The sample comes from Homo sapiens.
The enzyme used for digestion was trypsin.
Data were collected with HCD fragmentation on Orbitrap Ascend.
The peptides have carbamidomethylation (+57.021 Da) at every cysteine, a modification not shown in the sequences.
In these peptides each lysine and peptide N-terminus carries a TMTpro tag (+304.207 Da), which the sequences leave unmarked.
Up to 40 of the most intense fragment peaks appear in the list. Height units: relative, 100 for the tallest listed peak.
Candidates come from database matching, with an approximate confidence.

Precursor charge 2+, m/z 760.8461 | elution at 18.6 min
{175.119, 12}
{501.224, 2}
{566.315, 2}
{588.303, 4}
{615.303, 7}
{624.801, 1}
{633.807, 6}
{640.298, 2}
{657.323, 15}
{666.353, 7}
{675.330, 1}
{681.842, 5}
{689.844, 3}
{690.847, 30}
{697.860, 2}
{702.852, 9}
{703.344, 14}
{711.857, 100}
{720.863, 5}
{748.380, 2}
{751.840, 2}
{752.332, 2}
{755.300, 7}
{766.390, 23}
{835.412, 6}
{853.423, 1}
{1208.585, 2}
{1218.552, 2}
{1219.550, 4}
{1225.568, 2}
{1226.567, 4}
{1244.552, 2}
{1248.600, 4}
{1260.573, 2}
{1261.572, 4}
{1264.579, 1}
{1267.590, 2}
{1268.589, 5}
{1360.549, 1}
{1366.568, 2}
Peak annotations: 175.119 y1 | 588.303 y4 | 755.300 y5 | 766.390 b5 | 657.323 y5-H3PO4 | 748.380 b5-H2O | 835.412 b6-H3PO4 | 1248.600 b9-H3PO4 | 624.801 b9-H3PO4^2 | 711.857 precursor-H3PO4^2 | 751.840 precursor-H2O^2 | 752.332 precursor-NH3^2
ID: GTSTDS[Phospho]PCRR
Conf.: 0.90
PTMs: phosphorylation on S6
Calculated mass: 1519.6775 Da
Precursor error: +0.1 ppm
Explained intensity: 58%
Bond coverage: 3 of 9
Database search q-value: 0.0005